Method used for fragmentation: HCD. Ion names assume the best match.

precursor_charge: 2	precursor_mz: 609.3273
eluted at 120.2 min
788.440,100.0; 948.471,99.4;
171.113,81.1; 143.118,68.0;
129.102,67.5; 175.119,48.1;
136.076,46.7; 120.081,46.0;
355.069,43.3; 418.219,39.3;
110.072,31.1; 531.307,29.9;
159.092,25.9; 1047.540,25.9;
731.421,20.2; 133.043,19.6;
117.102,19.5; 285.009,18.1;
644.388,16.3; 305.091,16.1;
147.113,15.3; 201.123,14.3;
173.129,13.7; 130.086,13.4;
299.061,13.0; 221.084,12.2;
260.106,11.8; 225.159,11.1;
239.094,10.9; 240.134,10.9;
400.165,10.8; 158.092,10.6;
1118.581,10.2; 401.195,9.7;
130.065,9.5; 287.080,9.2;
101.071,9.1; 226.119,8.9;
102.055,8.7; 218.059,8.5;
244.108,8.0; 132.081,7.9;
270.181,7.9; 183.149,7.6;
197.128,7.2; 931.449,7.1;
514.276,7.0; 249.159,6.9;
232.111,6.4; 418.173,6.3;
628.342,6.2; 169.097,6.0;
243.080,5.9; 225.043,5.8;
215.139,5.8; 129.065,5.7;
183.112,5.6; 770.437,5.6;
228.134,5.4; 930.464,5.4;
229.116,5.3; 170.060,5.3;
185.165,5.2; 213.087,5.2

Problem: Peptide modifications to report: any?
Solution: Yes, the following: carbamidomethylation on C4.

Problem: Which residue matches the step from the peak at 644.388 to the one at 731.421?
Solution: The gap comes to 87.033. The residue that fits is serine (S), residue mass 87.032.

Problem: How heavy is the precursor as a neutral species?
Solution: Neutral mass: 1216.640 Da; formula: (m/z − 1.00728) × 2.

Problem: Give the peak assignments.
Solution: y1 (175.119) | y3 (418.219) | y4 (531.307) | y5 (644.388) | y6 (731.421) | y7 (788.440) | y8 (948.471) | y9 (1047.540) | y10 (1118.581) | b2 (171.113) | b3 (270.181) | y1-NH3 (158.092) | y3-NH3 (401.195) | y4-NH3 (514.276) | y7-H2O (770.437) | y8-H2O (930.464) | y8-NH3 (931.449) | a2 (143.118) | int(SL-CO) (173.129) | int(SL-H2O) (183.112) | int(SL) (201.123) | int(C[+57.0215]G) (218.059) | int(VC[+57.0215]-CO) (232.111) | int(GW) (244.108) | int(VC[+57.0215]) (260.106) | int(C[+57.0215]GS-H2O) (287.080) | int(C[+57.0215]GS) (305.091) | int(C[+57.0215]GSL) (418.173) | imm. C(cam) (133.043) | imm. W (159.092)

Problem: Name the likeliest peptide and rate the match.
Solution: VAVC[+57.0215]GSLIGWR
Confidence in the match: secure, 99%

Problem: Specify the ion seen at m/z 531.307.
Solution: Ion: y4. m/z: 531.307. Corresponds to the last 4 residues (IGWR), charge 1+.

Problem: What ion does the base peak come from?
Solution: The peak at m/z 788.440 is assigned to y7, which represents the last 7 residues (GSLIGWR), charge 1+.

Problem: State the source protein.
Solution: Integrin beta-1 (ITGB1, P05556), residues 258 to 268.